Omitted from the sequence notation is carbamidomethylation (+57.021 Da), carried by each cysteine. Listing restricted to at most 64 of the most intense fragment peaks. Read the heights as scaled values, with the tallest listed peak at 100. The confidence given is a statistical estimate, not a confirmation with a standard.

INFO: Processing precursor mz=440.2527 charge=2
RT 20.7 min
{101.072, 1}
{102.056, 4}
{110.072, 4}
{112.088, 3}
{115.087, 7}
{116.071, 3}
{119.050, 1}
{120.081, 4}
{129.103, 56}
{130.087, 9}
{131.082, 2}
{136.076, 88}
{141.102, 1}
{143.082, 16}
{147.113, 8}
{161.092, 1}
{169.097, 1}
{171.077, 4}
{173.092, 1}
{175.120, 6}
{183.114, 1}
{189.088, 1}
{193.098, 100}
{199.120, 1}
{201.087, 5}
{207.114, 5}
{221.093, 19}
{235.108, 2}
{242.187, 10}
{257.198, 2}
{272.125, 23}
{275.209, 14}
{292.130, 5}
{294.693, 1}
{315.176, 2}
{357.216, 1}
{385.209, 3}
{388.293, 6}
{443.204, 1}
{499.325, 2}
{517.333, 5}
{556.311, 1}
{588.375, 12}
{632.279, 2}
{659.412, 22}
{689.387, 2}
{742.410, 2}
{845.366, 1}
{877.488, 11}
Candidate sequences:
1. GYAAELKK - 99%
Molecular formula: C40H66N10O12; Calculated monoisotopic mass: 878.4862 Da; Precursor mass error: +5.3 ppm; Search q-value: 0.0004; From protein: Uncharacterized protein (HMPREF9195_02368, A0AA87TFG2)
Ions assigned:
{101.072, 1} ?
{102.056, 4} E immonium
{110.072, 4} ?
{112.088, 3} ?
{115.087, 7} int. AA-CO
{116.071, 3} ?
{119.050, 1} ?
{120.081, 4} ?
{129.103, 56} y1-H2O
{130.087, 9} y1-NH3
{131.082, 2} ?
{136.076, 88} Y immonium
{141.102, 1} ?
{143.082, 16} int. AA
{147.113, 8} y1
{161.092, 1} ?
{169.097, 1} ?
{171.077, 4} ?
{173.092, 1} int. AE-CO
{175.120, 6} ?
{183.114, 1} ?
{189.088, 1} ?
{193.098, 100} a2
{199.120, 1} ?
{201.087, 5} int. AE
{207.114, 5} int. YA-CO
{221.093, 19} b2
{235.108, 2} int. YA
{242.187, 10} int. LK
{257.198, 2} y2-H2O
{272.125, 23} int. AAE
{275.209, 14} y2
{292.130, 5} b3
{294.693, 1} y5++
{315.176, 2} ?
{357.216, 1} ?
{385.209, 3} int. AAEL
{388.293, 6} y3
{443.204, 1} ?
{499.325, 2} y4-H2O
{517.333, 5} y4
{556.311, 1} ?
{588.375, 12} y5
{632.279, 2} ?
{659.412, 22} y6
{689.387, 2} ?
{742.410, 2} ?
{845.366, 1} ?
{877.488, 11} ?

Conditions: Recorded for this sample: organism: Treponema sp. T19; material: cell pellet. The protein sample was treated with trypsin for digestion. Analysis was carried out on Q Exactive.